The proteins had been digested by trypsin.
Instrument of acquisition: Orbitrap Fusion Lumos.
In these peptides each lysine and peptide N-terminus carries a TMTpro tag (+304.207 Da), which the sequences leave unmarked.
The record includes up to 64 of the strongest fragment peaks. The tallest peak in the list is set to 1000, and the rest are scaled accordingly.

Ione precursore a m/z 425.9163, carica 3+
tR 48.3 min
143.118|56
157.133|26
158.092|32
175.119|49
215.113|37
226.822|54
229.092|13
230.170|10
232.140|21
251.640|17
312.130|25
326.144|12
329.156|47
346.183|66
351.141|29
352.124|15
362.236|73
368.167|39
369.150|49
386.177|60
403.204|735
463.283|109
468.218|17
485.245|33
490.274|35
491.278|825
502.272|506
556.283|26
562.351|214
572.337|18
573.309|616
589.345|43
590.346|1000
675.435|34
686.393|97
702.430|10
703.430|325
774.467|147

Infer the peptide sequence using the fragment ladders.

From precursor m/z 425.9163 and charge 3+, the neutral mass comes to 1274.727 Da.

y series, reading in from the C-terminus, initial value water plus a proton (19.018):
y1 175.119: +156.101 = R
y2 232.140: +57.021 = G
y3 346.183: +114.043 = N
y4 403.204: +57.021 = G
y5 502.272: +99.068 = V
y6 573.309: +71.037 = A
y7 686.393: +113.084 = L/I
Step from the last y ion to MH+: 589.34 = perhaps E + R, or V + W, after taking off the terminal +304.21 (order unknown)

The b-ion series, read from the N-terminus, with a start of 1.007 (one proton):
b1 362.236: +361.229 = G with the terminal +304.21
b2 491.278: +129.042 = E
b3 590.346: +99.068 = V
b4 703.430: +113.084 = L/I
b5 774.467: +71.037 = A

It matches GEVLAVGNGR, which is 1274.727 Da by calculation. Note that the steps do not separate L from I.

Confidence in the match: very high
Identified fragments:
  158.092 y1-NH3
  175.119 y1
  215.113 y2-NH3
  229.092 GNG internal
  232.140 y2
  251.640 y5(2+)
  329.156 y3-NH3
  346.183 y3
  362.236 b1
  386.177 y4-NH3
  403.204 y4
  463.283 a2
  485.245 y5-NH3
  491.278 b2
  502.272 y5
  556.283 y6-NH3
  562.351 a3
  572.337 b3-H2O
  573.309 y6
  590.346 b3
  675.435 a4
  686.393 y7
  703.430 b4
  774.467 b5